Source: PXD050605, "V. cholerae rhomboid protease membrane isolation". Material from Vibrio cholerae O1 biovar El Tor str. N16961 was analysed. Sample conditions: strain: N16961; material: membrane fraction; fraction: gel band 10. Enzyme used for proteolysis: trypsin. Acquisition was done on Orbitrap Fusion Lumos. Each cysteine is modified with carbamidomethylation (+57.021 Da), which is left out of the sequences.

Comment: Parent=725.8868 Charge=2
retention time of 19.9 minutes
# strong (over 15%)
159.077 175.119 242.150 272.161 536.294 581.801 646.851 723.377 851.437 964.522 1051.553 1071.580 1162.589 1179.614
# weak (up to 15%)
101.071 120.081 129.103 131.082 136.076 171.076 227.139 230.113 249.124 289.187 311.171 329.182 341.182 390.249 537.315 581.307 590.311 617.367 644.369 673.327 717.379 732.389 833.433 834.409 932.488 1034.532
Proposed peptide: SALQSLQGEFSKR
Probability correct: 99%
Could also be: nothing close
Modifications: none
Calculated monoisotopic mass: 1449.7576 Da
Precursor error: +1.0 ppm
Bonds covered: 9 of 12
Precursor neutral mass: 1449.759 Da
Order not fixed by the main ion series: S1-A2, G8-E9, S11-K12
Fragment matches: 101.071 Q immonium | 120.081 F immonium | 131.082 a2 | 159.077 b2 | 175.119 y1 | 242.150 internal LQ | 272.161 b3 | 311.171 internal LQS-H2O | 329.182 internal LQS | 390.249 y3 | 537.315 y4 | 581.307 y10-H2O++ | 581.801 y10-NH3++ | 590.311 y10++ | 646.851 y11++ | 717.379 prec-NH3++ | 723.377 y6 | 833.433 y7-H2O | 834.409 y7-NH3 | 851.437 y7 | 964.522 y8 | 1034.532 y9-NH3 | 1051.553 y9 | 1162.589 y10-NH3 | 1179.614 y10